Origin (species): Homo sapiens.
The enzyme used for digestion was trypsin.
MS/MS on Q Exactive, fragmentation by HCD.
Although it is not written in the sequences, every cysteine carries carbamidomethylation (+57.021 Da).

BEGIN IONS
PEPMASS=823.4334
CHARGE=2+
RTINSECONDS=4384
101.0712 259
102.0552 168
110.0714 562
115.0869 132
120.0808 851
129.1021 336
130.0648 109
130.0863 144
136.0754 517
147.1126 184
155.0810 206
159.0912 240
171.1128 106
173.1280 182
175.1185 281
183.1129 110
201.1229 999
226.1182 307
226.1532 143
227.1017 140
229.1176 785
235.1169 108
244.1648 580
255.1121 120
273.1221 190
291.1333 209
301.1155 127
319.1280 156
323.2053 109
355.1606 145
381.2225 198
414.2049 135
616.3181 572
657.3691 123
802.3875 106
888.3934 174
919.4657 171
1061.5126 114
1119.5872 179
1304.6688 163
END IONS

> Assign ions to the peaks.
201.1229 is a2+, 120.0808 is imm F, 229.1176 is b2+, 244.1648 is y2+, 110.0714 is imm H, 136.0754 is imm Y, 129.1021 is y1-H2O+, 101.0712 is imm Q, 381.2225 is y3+, 147.1126 is y1+, 1119.5872 is y9+, 919.4657 is y7+, 1304.6688 is y11+, 130.0863 is y1-NH3+, 226.1532 is y2-H2O+, 657.3691 is y5+, 235.1169 is HP internal, 171.1128 is IG internal

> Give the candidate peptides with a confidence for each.
1) DLIGQSLFDYLHPK (99%)

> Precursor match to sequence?
Calculation gives m/z 823.4329, hence an error of +0.7 ppm.